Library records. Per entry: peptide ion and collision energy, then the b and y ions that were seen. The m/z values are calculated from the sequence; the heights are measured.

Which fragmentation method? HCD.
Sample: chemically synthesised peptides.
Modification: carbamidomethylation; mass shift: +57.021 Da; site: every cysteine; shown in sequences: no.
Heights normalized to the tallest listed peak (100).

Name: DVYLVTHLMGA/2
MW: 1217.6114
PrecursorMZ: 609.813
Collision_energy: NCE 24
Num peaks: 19
147.076 100 y2
215.103 75 b2
278.117 25 y3
378.166 95 b3
391.201 5 y4
414.716 8 b7²⁺
471.258 7 b8²⁺
491.250 43 b4
502.765 73 y9²⁺
528.260 14 y5
590.318 20 b5
629.308 64 y6
728.376 100 y7
828.425 31 b7
841.460 69 y8
941.509 88 b8
1004.523 83 y9
1072.550 93 b9
1129.571 10 b10

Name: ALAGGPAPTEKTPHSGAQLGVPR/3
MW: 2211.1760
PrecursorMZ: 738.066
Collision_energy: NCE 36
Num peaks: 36
175.119 3 y1
185.128 35 b2
186.124 1 y3²⁺
256.166 2 b3
271.176 1 y5²⁺
272.172 14 y2
313.187 1 b4
370.208 1 b5
371.240 2 y3
428.262 11 y4
467.261 1 b6
511.281 8 y10²⁺
541.346 7 y5
559.807 12 y11²⁺
610.331 4 y12²⁺
669.404 5 y6
674.378 6 y13²⁺
736.878 1 b16²⁺
738.900 6 y14²⁺
740.441 3 y7
789.423 9 y15²⁺
797.463 18 y8
837.950 51 y16²⁺
873.468 9 y17²⁺
884.495 39 y9
921.995 6 y18²⁺
950.505 5 y19²⁺
979.016 11 y20²⁺
1014.535 14 y21²⁺
1021.554 11 y10
1118.607 100 y11
1219.654 27 y12
1347.749 11 y13
1476.792 2 y14
1577.839 3 y15
1674.892 6 y16

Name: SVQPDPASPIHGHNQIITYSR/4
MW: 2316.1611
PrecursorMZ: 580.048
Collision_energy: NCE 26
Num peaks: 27
187.108 28 b2
315.166 19 b3
425.214 1 y3
512.607 4 y13³⁺
526.262 16 y4
541.618 6 y14³⁺
560.281 1 b16³⁺
565.285 2 b11²⁺
565.297 2 y15³⁺
566.299 2 y9²⁺
594.810 7 y10²⁺
597.648 100 y16³⁺
597.976 59 b17³⁺
635.990 13 y17³⁺
639.346 21 y5
662.326 2 b13²⁺
663.339 11 y11²⁺
668.341 83 y18³⁺
711.027 2 y19³⁺
752.430 6 y6
768.408 26 y13²⁺
811.924 18 y14²⁺
847.442 8 y15²⁺
895.968 70 y16²⁺
896.460 41 b17²⁺
953.482 10 y17²⁺
994.532 4 y8

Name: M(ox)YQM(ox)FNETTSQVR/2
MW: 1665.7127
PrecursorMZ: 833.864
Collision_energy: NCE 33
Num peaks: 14
175.119 32 y1
274.187 19 y2
311.106 36 b2
402.246 10 y3
439.165 59 b3
489.278 32 y4
586.200 10 b4
590.326 34 y5
691.373 72 y6
820.416 48 y7
934.459 86 y8
1081.527 100 y9
1228.563 30 y10
1356.621 13 y11

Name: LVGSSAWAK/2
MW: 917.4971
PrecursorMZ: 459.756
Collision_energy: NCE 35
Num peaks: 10
147.113 18 y1
213.160 27 b2
218.150 18 y2
270.181 2 b3
404.229 23 y3
475.266 7 y4
562.298 8 y5
649.330 7 y6
706.352 100 y7
805.420 20 y8

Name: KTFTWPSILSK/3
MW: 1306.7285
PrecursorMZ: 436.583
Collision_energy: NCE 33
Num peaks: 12
147.113 31 y1
230.150 7 b2
234.145 73 y2
322.703 52 y6²⁺
332.676 4 b5²⁺
347.229 61 y3
377.218 8 b3
460.313 20 y4
478.266 36 b4
547.345 76 y5
644.398 100 y6
664.345 20 b5

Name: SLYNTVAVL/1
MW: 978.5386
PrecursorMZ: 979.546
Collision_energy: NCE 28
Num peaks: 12
201.123 25 b2
231.170 7 y2
302.207 4 y3
364.187 28 b3
401.276 3 y4
478.230 47 b4
502.324 3 y5
579.277 100 b5
678.346 61 b6
749.383 78 b7
779.430 3 y7
848.451 39 b8

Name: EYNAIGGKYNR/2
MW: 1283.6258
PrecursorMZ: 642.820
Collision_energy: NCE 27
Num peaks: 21
175.119 4 y1
289.162 3 y2
293.113 9 b2
347.685 2 y6²⁺
404.227 4 y7²⁺
407.156 18 b3
417.211 1 b8²⁺
439.746 5 y8²⁺
452.225 8 y3
478.193 26 b4
496.767 22 y9²⁺
578.299 10 y10²⁺
580.320 3 y4
591.277 5 b5
637.342 14 y5
694.363 100 y6
807.447 37 y7
878.484 19 y8
992.527 19 y9
996.479 1 b9
1110.521 1 b10